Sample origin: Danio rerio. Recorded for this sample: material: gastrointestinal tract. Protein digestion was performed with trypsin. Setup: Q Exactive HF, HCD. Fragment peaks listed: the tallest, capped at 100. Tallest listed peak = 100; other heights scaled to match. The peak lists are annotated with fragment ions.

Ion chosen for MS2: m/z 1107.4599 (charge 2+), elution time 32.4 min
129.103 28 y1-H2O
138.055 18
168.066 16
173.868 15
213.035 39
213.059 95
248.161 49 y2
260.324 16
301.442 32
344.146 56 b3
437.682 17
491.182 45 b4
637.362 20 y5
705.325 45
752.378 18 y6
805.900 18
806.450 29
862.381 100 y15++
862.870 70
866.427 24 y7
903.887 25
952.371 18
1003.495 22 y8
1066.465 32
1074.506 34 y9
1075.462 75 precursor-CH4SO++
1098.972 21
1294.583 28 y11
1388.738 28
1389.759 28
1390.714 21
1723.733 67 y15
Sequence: VEDM(ox)PGDC(cam)GYAHNDEFITK (confident)
PTMs: oxidation on M4 and carbamidomethylation on C8 | Formula: C93H136N24O35S2 | Theoretical neutral mass: 2212.9041 Da | Mass error: +0.5 ppm | Intensity explained: 49% | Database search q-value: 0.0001 | Source protein: F-box only protein 2 (fbxo2, B0BLX4) | Location: 30-48 | Protein's organism: Danio rerio | Measured neutral mass: 2212.905 Da | Order not fixed by the main ion series: V1-D3, P5-C8, G9-Y10, E15-I17, T18-K19